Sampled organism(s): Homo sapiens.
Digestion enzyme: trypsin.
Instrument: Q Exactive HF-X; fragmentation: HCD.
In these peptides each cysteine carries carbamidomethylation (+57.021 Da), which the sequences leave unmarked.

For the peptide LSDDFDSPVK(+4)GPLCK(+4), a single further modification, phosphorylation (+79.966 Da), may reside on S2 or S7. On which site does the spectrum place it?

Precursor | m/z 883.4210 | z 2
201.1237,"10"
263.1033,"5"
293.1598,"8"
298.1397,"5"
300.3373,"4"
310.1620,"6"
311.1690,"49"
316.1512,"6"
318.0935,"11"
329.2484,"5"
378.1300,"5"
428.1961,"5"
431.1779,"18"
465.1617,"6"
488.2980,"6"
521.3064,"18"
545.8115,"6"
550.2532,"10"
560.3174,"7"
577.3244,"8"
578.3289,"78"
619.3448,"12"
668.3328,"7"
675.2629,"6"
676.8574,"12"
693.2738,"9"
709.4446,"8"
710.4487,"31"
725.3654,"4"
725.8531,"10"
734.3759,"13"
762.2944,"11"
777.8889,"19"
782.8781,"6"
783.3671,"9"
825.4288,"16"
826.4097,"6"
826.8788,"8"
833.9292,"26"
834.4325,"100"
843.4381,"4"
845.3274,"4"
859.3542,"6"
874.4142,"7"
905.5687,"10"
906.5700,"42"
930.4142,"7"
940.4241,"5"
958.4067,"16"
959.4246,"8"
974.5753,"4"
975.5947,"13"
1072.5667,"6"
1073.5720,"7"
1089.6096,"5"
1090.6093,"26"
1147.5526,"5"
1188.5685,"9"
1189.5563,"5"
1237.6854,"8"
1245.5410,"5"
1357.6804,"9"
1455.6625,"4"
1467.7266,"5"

Site assignment: S7 (LSDDFDS(ph)PVK(+4)GPLCK(+4)). The fragment evidence, b2+ at 201.1237, b4+ at 431.1779 and y12++ at 725.8531, agrees with S7 but not with S2.

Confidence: almost certain, 99%
Peak assignments:
201.1237 b2+
263.1033 int. DF
293.1598 y2-H2O+
298.1397 b3-H2O+
311.1690 y2+
316.1512 b3+
318.0935 int. SDD
329.2484 int. PVK(+4)
378.1300 int. DDF
428.1961 int. GPLC
431.1779 b4+
465.1617 int. SDDF
488.2980 y9-H3PO4++
521.3064 y4+
545.8115 y10-H3PO4++
578.3289 y5+
619.3448 y11-H3PO4++
668.3328 y11++
675.2629 b6-H2O+
676.8574 y12-H3PO4++
693.2738 b6+
710.4487 y6+
725.8531 y12++
734.3759 y13-H3PO4++
762.2944 b7-H3PO4+
777.8889 y14-H3PO4++
783.3671 y13++
826.8788 y14++
834.4325 precursor-H3PO4++
859.3542 b8-H3PO4+
874.4142 precursor-H2O++
906.5700 y8+
975.5947 y9-H3PO4+
1073.5720 y9+
1090.6093 y10-H3PO4+
1147.5526 b11-H3PO4+
1237.6854 y11-H3PO4+
1245.5410 b11+
1455.6625 b13+